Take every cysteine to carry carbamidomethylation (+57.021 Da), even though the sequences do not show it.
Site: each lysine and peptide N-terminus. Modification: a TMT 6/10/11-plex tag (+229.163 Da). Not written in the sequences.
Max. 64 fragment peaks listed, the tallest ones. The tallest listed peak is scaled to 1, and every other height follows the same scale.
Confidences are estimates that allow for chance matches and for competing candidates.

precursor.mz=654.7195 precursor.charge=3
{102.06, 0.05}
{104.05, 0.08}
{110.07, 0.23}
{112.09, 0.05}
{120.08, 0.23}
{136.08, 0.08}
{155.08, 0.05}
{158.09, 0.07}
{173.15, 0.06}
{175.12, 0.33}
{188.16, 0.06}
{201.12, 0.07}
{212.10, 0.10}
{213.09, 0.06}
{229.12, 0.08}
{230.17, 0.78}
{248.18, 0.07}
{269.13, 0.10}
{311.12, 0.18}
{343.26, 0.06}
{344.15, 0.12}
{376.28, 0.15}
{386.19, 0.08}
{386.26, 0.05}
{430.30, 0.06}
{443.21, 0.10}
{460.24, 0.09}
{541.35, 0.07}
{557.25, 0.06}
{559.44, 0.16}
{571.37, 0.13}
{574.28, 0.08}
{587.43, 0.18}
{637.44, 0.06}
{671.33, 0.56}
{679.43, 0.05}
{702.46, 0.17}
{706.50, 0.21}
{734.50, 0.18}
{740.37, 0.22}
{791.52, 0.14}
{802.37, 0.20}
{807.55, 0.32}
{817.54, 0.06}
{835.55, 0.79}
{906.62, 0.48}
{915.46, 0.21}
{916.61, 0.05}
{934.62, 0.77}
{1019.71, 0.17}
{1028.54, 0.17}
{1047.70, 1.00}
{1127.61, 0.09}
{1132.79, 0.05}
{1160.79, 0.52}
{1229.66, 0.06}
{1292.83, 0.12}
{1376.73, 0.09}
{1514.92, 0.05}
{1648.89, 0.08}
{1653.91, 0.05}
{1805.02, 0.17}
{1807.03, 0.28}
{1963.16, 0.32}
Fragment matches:
y1 +R: 175.12
y4 +GPM: 460.24
y5 +N: 574.28
y6 +P: 671.33
y7 +M: 802.37
y8 +L: 915.46
y9 +L: 1028.54
y10 +V: 1127.61
b1 +K: 587.43
b2 +F: 734.50
b3 +T: 835.55
b4 +V: 934.62
b5 +L: 1047.70
b6 +L: 1160.79
y1-NH3: 158.09
y3-NH3: 386.19
y4-NH3: 443.21
y5-NH3: 557.25
b3-H2O: 817.54
b4-H2O: 916.61
a1: 559.44
a2: 706.50
a3: 807.55
a4: 906.62
a5: 1019.71
a6: 1132.79
internal GP: 155.08
internal TV: 201.12
internal PN: 212.10
internal PNG: 269.13
M immonium: 104.05
R-NH3 immonium: 112.09
F immonium: 120.08
whole tag: 230.17
Sequence: KFTVLLMPNGPMR
Probability: 0.99
Alternatives: nothing close
PTMs: only the fixed ones; Chemical formula: C84[13C]8H154N20[15N]2O20S2; Precursor error: +0.3 ppm; Protein match: Proliferation-associated protein 2G4 (PA2G4, Q9UQ80); Location: 320-332; Protein's organism: Homo sapiens; Residues the ladder does not order: G10-M12

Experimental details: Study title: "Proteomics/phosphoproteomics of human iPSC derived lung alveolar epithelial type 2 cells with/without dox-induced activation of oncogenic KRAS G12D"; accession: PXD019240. The sample is from Homo sapiens. The sample: strain: iPSC line with NKX2-1 GFP and SFTPC tdTomato reporters; material: iPSC-derived alveolar epithelial type 2 cells; genotype: doxycycline-inducible KRAS G12D in AAVS1; extract: whole proteome; tmt mix: doxycycline vs vehicle. The digesting enzyme was trypsin. These spectra were measured on Q Exactive HF-X. Fragment peaks have been charge-reduced to 1+ wherever their charge could be determined.